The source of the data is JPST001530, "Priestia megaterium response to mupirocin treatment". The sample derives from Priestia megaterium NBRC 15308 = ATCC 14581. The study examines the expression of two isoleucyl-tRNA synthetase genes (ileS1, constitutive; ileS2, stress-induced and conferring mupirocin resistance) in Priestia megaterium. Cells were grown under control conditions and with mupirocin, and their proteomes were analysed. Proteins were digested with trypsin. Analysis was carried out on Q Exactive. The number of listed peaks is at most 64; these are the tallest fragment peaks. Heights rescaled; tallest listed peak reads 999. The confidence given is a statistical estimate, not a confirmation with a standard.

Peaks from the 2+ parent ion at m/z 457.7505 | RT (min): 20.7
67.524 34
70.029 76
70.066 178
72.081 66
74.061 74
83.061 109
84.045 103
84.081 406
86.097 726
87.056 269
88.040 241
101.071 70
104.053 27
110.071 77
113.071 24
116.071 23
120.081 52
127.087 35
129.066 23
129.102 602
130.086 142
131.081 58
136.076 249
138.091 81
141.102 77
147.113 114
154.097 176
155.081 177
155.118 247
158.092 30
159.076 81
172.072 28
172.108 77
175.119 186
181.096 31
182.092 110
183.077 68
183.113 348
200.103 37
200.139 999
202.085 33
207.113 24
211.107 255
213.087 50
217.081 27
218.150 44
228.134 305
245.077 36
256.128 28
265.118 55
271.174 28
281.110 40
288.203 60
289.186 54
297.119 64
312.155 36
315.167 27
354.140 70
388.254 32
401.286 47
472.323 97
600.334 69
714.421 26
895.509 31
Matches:
1) NLSPDVAAK [very high, 99%]
Molecular formula: C39H67N11O14 | Mass error: -0.5 ppm | Matched intensity: 58% | Source protein: Catalase (katA, A0A0B6AMC9) | Location: 225-233 | Species: Priestia megaterium | Precursor neutral mass: 913.486 Da | Residues whose order the peaks leave open: N1-L2, P4-D5
Peak labels:
| m/z | ion |
|---|---|
| 70.066 | imm P |
| 72.081 | imm V |
| 84.081 | imm K-NH3 |
| 86.097 | imm L/I |
| 87.056 | a1 |
| 88.040 | imm D |
| 129.102 | y1-H2O |
| 130.086 | y1-NH3 |
| 147.113 | y1 |
| 200.139 | a2 |
| 211.107 | b2-NH3 |
| 213.087 | int. PD |
| 218.150 | y2 |
| 228.134 | b2 |
| 271.174 | y3-H2O |
| 289.186 | y3 |
| 312.155 | int. PDV |
| 315.167 | b3 |
| 388.254 | y4 |
| 600.334 | y6 |